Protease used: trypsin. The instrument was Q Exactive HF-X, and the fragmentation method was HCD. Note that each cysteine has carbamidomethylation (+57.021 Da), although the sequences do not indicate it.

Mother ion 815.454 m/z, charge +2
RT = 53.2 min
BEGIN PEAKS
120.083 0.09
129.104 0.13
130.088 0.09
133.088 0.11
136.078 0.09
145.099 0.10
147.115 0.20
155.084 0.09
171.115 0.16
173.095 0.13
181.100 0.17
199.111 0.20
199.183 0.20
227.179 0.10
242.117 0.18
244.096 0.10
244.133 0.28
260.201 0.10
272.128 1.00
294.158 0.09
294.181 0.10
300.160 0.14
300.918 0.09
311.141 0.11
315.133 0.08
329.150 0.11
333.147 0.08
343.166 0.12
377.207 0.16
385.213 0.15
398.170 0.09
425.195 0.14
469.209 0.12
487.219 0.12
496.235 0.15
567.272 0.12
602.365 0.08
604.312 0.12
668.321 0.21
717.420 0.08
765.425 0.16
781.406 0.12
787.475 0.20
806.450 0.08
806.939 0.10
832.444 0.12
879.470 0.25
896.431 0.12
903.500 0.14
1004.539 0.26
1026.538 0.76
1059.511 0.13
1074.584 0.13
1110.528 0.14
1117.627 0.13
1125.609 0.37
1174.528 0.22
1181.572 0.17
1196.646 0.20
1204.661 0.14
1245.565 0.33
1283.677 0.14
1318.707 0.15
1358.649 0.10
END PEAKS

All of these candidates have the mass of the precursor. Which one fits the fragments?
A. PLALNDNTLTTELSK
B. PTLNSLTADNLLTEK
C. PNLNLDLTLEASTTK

B
The b and y ion matches total 1 for A, 9 for B and 1 for C.

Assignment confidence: 0.99
Ion assignments: {"y1": 147.115, "y3": 377.207, "y6": 717.420, "y7": 832.444, "y8": 903.500, "y9": 1004.539, "y10": 1117.627, "y11": 1204.661, "y12": 1318.707, "b2": 199.111, "y1-18": 129.104, "y1-17": 130.088, "b2-18": 181.100, "b3-18": 294.181, "a2": 171.115, "precursor-18(2+)": 806.450, "precursor-17(2+)": 806.939, "DNL internal": 343.166}
Probable co-eluting peptide: DGVIADYDITAAMM[Oxidation]K [z=2] - b3 272.128, b4 385.213, y3 425.195, y4 496.235, y5 567.272, y6 668.321, y7 781.406, y8 896.431, y10 1174.528, y11 1245.565, y12 1358.649